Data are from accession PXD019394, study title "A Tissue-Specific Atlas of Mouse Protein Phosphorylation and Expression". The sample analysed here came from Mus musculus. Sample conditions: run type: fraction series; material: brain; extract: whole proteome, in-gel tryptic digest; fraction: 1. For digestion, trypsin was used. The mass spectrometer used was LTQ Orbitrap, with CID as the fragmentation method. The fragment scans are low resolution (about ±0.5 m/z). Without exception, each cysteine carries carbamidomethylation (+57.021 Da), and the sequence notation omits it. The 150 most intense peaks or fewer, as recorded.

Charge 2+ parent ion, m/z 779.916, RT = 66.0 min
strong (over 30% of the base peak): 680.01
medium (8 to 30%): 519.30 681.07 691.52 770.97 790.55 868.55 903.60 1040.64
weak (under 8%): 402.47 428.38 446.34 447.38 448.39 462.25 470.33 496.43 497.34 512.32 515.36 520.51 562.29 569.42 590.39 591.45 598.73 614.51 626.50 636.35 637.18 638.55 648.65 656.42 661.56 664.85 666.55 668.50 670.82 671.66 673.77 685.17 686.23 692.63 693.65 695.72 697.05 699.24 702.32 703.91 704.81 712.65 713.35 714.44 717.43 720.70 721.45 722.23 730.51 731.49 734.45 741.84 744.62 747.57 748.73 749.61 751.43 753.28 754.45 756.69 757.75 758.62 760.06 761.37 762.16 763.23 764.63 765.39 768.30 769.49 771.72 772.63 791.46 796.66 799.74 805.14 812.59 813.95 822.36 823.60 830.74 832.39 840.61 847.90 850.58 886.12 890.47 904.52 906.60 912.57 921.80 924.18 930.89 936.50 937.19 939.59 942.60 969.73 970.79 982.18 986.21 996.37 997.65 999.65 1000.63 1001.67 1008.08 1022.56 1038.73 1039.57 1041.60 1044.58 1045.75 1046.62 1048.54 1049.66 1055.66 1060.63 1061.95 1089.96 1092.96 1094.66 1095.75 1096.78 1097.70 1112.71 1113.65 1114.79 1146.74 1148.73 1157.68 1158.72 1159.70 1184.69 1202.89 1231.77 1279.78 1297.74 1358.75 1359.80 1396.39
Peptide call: VTPDGWLVTAGSLSR, 99%
Mods: none
Chemical formula: C69H111N19O22
Matched intensity: 50%
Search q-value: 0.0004
Taxon: Mus musculus
What each peak is: 462.25 is y4, 519.30 is y5, 590.39 is y6, 591.45 is y6 isotope, 656.42 is b6, 680.01 is y13++, 691.52 is y7, 692.63 is y7 isotope, 730.51 is y14++, 751.43 is b7-H2O, 769.49 is b7, 770.97 is parent-H2O++, 790.55 is y8, 791.46 is y8 isotope, 850.58 is b8-H2O, 868.55 is b8, 903.60 is y9, 904.52 is y9 isotope, 1022.56 is b10-H2O, 1040.64 is b10, 1041.60 is b10 isotope, 1097.70 is b11, 1146.74 is y11, 1358.75 is y13, 1359.80 is y13 isotope